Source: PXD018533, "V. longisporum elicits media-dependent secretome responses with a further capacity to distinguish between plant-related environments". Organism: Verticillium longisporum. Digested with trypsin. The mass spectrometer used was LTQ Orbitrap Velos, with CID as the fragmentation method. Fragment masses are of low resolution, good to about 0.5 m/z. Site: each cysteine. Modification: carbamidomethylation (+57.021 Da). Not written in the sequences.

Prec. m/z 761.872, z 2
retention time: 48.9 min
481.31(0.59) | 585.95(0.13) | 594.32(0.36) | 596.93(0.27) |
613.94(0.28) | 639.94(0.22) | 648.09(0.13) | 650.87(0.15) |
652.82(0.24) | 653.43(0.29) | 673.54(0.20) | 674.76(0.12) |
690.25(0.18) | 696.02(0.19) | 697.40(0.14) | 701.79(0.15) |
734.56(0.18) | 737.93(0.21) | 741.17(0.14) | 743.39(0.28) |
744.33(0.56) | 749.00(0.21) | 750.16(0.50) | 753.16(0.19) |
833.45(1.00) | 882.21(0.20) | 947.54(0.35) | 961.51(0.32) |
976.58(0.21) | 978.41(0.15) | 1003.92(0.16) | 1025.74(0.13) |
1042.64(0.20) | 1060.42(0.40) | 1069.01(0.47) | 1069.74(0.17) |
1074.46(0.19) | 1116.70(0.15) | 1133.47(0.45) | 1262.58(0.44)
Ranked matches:
1) FLEWNPAALSSCK (confidence 0.99)
Elemental formula: C69H103N17O20S
Calculated mass: 1521.7286 Da
Matched intensity: 34%
Backbone bonds with an ion: 6 of 12
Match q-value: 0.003
Ion assignments: 481.31 = y4 | 594.32 = y5 | 690.25 = b5 | 753.16 = precursor-H2O++ | 833.45 = y8 | 947.54 = y9 | 1042.64 = b9 | 1133.47 = y10 | 1262.58 = y11